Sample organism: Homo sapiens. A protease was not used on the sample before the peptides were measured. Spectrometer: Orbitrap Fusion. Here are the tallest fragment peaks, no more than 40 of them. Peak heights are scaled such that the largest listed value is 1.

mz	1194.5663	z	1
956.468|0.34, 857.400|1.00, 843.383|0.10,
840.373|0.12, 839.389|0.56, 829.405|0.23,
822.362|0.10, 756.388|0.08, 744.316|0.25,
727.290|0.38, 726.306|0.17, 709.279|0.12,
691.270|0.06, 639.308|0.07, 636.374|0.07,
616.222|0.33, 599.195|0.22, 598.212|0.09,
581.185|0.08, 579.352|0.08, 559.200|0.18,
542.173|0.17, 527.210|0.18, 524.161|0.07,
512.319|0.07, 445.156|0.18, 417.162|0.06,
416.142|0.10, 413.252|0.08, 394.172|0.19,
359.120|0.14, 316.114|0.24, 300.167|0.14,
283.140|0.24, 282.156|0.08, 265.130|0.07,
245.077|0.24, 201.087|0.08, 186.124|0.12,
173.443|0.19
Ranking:
* AEDENGKIVGY: 99%
Mods: none; Molecular formula: C51H79N13O20; Calculated mass: 1193.5564 Da; Share of listed intensity explained: 76%; Backbone bonds with an ion: 8 of 10; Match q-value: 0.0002; From protein: N-alpha-acetyltransferase 10 (NAA10, P41227); Position in protein: 45-55; Measured neutral mass: 1193.559 Da
Interpreted peaks:
956.468|0.34 [b9], 857.400|1.00 [b8], 843.383|0.10 [unknown],
840.373|0.12 [b8-NH3], 839.389|0.56 [b8-H2O], 829.405|0.23 [a8],
822.362|0.10 [unknown], 756.388|0.08 [unknown], 744.316|0.25 [b7],
727.290|0.38 [b7-NH3], 726.306|0.17 [b7-H2O], 709.279|0.12 [unknown],
691.270|0.06 [unknown], 639.308|0.07 [unknown], 636.374|0.07 [y6],
616.222|0.33 [b6], 599.195|0.22 [b6-NH3], 598.212|0.09 [b6-H2O],
581.185|0.08 [unknown], 579.352|0.08 [y5], 559.200|0.18 [b5],
542.173|0.17 [b5-NH3], 527.210|0.18 [unknown], 524.161|0.07 [unknown],
512.319|0.07 [unknown], 445.156|0.18 [b4], 417.162|0.06 [a4],
416.142|0.10 [internal DENG], 413.252|0.08 [internal NGKI], 394.172|0.19 [unknown],
359.120|0.14 [internal DEN], 316.114|0.24 [b3], 300.167|0.14 [internal NGK],
283.140|0.24 [unknown], 282.156|0.08 [unknown], 265.130|0.07 [unknown],
245.077|0.24 [internal ED], 201.087|0.08 [b2], 186.124|0.12 [internal GK],
173.443|0.19 [unknown]